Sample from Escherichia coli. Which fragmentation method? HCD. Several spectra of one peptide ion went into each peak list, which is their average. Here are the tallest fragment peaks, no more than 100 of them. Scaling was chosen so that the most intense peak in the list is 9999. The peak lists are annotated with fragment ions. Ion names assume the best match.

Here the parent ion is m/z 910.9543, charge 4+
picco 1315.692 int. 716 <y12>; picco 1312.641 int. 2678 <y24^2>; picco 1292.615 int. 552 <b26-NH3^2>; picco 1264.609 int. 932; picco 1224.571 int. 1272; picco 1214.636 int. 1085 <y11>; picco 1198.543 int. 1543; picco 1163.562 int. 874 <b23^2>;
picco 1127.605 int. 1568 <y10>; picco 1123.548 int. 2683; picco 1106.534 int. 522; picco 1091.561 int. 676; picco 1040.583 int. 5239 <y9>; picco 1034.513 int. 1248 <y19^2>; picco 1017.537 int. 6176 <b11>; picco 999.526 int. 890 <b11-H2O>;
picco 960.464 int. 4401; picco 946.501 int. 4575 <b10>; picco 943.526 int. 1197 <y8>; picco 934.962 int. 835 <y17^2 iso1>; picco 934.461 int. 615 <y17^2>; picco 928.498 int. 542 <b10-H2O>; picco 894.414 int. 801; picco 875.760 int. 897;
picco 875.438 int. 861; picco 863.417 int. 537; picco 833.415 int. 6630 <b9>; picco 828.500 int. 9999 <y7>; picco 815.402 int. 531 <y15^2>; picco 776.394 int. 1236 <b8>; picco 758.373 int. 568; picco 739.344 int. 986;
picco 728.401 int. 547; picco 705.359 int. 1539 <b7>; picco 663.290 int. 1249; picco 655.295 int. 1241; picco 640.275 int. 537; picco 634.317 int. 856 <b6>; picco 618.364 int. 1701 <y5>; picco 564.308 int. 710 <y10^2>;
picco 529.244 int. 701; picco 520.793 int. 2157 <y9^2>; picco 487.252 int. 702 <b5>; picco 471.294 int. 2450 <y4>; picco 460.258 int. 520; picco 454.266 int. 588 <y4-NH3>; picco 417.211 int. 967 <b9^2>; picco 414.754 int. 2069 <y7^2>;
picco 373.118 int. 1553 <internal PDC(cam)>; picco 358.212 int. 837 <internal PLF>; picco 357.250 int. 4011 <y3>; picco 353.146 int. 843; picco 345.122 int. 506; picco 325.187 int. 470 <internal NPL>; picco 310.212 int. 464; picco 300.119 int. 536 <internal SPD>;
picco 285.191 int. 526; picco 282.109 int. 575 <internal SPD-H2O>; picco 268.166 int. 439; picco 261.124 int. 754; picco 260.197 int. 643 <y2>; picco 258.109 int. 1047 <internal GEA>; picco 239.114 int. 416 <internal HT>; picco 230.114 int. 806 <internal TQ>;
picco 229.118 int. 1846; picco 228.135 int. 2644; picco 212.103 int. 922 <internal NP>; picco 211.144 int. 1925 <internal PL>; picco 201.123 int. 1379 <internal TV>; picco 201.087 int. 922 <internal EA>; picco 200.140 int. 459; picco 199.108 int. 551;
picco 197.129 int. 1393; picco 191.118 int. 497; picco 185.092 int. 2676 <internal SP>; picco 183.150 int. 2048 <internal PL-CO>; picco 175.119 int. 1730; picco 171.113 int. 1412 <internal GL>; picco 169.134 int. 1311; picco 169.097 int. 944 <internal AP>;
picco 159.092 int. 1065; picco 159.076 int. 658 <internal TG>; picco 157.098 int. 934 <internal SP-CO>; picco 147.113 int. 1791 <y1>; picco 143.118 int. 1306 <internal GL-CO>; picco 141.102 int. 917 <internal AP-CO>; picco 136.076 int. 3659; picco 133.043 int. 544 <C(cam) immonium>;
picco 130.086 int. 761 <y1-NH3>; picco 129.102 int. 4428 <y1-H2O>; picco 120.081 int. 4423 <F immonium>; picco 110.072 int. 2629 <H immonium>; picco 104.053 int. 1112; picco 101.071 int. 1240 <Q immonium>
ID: KTGEAFAAGLAPDC(cam)AITVHTQADTSSPDPLFNPLK
Assignment confidence: very high
Other contenders: none
Elemental formula: C160H250N42O53S
Theoretical neutral mass: 3639.7879 Da
Backbone bonds with an ion: 21 of 34
Source protein: Phytase AppA (appA, P07102)
Position in protein: 117-151
Organism: Escherichia coli
Residues the ladder does not order: K1-A5, P12-I16, T17-V18, H19-T20, Q21-D23, P29-L30